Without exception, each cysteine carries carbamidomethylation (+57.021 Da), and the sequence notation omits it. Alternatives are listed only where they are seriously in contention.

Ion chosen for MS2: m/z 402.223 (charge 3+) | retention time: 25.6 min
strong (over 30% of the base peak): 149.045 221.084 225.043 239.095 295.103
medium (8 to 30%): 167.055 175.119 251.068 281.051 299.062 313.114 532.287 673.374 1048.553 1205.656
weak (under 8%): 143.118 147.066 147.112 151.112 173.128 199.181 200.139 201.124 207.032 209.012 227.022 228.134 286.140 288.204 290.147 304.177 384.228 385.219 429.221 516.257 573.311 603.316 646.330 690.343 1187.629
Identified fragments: y1 +R 175.119, y2 +D 290.147, y5 +NLR 673.374, y8 +FID 1048.553, b2 +RF 304.177, b4 +ID 532.287, b5 +N 646.330, y3-17 429.221
Best candidate: RFIDNLRDR
Assignment confidence: fairly confident, 90%
Modified residues: none
Molecular formula: C51H85N19O15
Calculated monoisotopic mass: 1203.6473 Da
Matched intensity: 12%
Cleavages seen: 6 of 8
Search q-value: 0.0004
Species: Homo sapiens
Precursor neutral mass: 1203.647 Da
Order not fixed by the main ion series: I3-D4, L6-R7

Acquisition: Sampled organism(s): Homo sapiens. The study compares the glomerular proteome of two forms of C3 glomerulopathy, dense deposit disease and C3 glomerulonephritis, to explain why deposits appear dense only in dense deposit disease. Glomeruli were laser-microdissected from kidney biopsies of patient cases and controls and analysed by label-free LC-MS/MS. Conditions of this sample: material: laser-microdissected glomeruli (FFPE kidney biopsy); clinical group: C3 glomerulonephritis. The peptides come from proteins digested with trypsin.